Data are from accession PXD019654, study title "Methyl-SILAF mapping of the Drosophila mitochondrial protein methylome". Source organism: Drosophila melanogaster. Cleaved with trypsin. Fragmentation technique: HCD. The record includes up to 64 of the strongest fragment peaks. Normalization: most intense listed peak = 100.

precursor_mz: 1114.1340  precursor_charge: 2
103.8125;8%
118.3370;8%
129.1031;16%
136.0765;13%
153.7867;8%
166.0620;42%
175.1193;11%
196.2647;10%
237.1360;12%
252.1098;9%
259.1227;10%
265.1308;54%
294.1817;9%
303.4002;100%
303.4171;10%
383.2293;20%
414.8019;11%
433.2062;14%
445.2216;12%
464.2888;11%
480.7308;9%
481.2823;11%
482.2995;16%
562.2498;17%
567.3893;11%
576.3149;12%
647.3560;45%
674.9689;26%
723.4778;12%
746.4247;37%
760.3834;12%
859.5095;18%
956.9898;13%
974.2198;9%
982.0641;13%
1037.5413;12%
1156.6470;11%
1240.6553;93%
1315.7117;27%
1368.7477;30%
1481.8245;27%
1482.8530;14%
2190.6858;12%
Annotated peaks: y1-H2O at 129.1031; b1 at 166.0620; a2 at 237.1360; b2 at 265.1308; int PTLA at 383.2293; y4 at 433.2062; b4-H2O at 445.2216; int PGVVQ at 481.2823; int PTLAV at 482.2995; y5 at 562.2498; b5 at 576.3149; b6 at 647.3560; b7 at 746.4247; y7 at 760.3834; b8 at 859.5095; y19(2+) at 982.0641; y12 at 1240.6553; y13 at 1368.7477; y14 at 1481.8245
Ranking:
1. [+27.9949]-HVPTLAVLKPGVVQVVENDGK - fairly high, 90%
Mods: formylation on the N-terminus
Chemical formula: C100H167N27O30
Calculated mass: 2226.2372 Da
Matched intensity: 57%
Backbone bonds with an ion: 10 of 20
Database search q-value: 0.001
Source protein: ATP synthase F(1) complex subunit delta, mitochondrial (ATPsyndelta, Q9W2X6)
Taxon: Drosophila melanogaster
Precursor neutral mass: 2226.253 Da
Stretches of unproven order: P3-L5, P10-Q14, N18-K21